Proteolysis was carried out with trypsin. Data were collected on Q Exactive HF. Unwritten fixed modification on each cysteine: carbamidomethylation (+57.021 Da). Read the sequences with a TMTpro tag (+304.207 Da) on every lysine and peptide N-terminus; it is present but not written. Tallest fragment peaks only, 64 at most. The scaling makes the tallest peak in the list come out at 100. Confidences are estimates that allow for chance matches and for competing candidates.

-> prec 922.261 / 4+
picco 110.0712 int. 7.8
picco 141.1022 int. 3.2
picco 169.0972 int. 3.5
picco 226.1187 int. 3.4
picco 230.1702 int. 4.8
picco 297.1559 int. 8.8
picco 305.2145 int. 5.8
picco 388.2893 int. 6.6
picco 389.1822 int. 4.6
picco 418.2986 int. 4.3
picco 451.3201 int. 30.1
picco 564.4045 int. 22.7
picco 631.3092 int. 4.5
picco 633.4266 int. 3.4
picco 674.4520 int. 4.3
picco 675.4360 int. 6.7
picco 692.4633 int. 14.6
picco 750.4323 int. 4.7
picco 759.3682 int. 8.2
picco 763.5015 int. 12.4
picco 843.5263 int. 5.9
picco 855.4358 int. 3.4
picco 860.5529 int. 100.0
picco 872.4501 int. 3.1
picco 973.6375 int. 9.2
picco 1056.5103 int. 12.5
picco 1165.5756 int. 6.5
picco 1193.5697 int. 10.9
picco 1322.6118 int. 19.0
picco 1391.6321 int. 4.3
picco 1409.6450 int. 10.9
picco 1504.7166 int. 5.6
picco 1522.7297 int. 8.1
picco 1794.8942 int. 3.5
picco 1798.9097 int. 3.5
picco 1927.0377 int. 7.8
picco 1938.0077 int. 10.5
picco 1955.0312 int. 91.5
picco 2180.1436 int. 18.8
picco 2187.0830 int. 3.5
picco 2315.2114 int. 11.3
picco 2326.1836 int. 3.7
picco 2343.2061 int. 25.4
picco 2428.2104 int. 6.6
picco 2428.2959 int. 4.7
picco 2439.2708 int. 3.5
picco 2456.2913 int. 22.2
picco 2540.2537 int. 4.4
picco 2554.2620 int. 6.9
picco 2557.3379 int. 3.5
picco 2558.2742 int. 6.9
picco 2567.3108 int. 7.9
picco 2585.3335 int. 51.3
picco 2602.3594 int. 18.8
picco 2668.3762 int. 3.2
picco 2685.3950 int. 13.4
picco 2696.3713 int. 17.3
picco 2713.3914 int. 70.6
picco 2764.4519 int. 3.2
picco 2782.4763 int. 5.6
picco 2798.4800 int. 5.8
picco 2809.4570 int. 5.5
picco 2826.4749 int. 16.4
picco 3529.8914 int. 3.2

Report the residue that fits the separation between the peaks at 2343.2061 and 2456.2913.
Here the gap is 113.0852, a match for leucine or isoleucine (L/I) with its residue mass of 113.0841.

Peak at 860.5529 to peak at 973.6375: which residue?
A gap of 113.0846 fits leucine or isoleucine (L/I), residue mass 113.0841.

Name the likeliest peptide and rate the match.
LCYNSNHESLKPQYLEQLPAQLK
ID confidence: 99%

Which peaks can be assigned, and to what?
860.55 is y5 | 1955.03 is b11 | 2713.39 is b17 | 2585.33 is b16 | 451.32 is y1 | 2343.21 is b14 | 564.40 is y2 | 2456.29 is b15 | 1322.61 is b8 | 2180.14 is b13 | 2696.37 is b17-17 | 2826.47 is b18 | 692.46 is y3 | 2685.40 is a17 | 1056.51 is b6 | 763.50 is y4 | 2315.21 is a14 | 1409.65 is b9 | 1193.57 is b7 | 1938.01 is b11-17 | 973.64 is y6 | 297.16 is int(PAQ) | 759.37 is int(PQYLEQ) | 1522.73 is b10 | 2567.31 is b16-18 | 1927.04 is a11 | 110.07 is immonium H | 675.44 is y3-17 | 1165.58 is a7 | 843.53 is y5-17 | 2798.48 is a18 | 305.21 is intact tag | 1504.72 is b10-18 | 2809.46 is b18-17 | 2428.30 is a15 | 389.18 is int(PQY) | 631.31 is int(PQYLE) | 1391.63 is b9-18 | 674.45 is y3-18 | 418.30 is b1 | 2326.18 is b14-17 | 2439.27 is b15-17 | 169.10 is int(PA) | 2557.34 is a16 | 226.12 is int(PQ) | 633.43 is int(SLK) | 855.44 is b4 | 141.10 is int(PA-28)

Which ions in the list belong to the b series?
b1, b4, b6, b7, b8, b9, b10, b11, b13, b14, b15, b16, b17 and b18.

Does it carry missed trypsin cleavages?
No missed cleavages.

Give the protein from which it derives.
Glutathione S-transferase Mu 5 (Gstm5, Q9Z1B2), residues 118 to 140.